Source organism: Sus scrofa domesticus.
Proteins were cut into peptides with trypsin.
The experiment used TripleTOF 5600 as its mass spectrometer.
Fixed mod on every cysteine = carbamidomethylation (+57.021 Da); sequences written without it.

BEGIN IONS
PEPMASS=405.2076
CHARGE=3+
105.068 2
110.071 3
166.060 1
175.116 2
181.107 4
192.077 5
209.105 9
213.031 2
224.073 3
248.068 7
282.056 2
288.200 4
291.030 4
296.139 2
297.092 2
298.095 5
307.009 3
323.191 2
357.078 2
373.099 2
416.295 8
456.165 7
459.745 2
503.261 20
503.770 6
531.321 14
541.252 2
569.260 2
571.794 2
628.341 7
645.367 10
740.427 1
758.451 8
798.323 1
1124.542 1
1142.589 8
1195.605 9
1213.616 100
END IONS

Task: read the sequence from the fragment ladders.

The uncharged mass of the precursor at m/z 405.2076 (3+) is 1212.601 Da.

y fragments, read from the C-terminus, starting with one water and one proton (19.018):
y1 175.116: +156.098 = R
y2 288.200: +113.084 = L/I
y3 416.295: +128.095 = K
y4 531.321: +115.026 = D
y5 645.367: +114.046 = N
y6 758.451: +113.084 = L/I
y(n) 1142.589: +384.138 = a gap, left open
Gap between the last y ion and the whole peptide (MH+): 71.02 = A

b ions: N-terminus first, starting mass one proton (1.007):
b2 209.105: +208.098 = a gap that could be A + H
b3 296.139: +87.034 = S
b4 456.165: +160.026 = C(+57.02)
b5 569.260: +113.095 = L/I
b7 798.323: +229.063 = a gap that could be D + N
From the final b ion to the full peptide (MH+, water subtracted): 397.27 = a gap, left open

Given the precursor mass, the b ion at 209.105 and the y ion at 1142.589 break bonds that are 137.08 apart: H

With a calculated mass of 1212.603 Da, AHSCLNDKLR is the matched peptide. These steps cannot tell L from I.

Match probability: 0.99
Ion assignments: 110.07 -> imm H, 175.12 -> y1, 181.11 -> a2, 209.11 -> b2, 248.07 -> internal-SC, 288.20 -> y2, 296.14 -> b3, 323.19 -> y5²⁺, 416.30 -> y3, 456.17 -> b4, 459.75 -> y7²⁺, 503.26 -> y8²⁺, 531.32 -> y4, 541.25 -> a5, 569.26 -> b5, 571.79 -> y9²⁺, 628.34 -> y5-NH3, 645.37 -> y5, 740.43 -> y6-H2O, 758.45 -> y6, 798.32 -> b7, 1124.54 -> y9-H2O, 1142.59 -> y9, 1213.62 -> precursor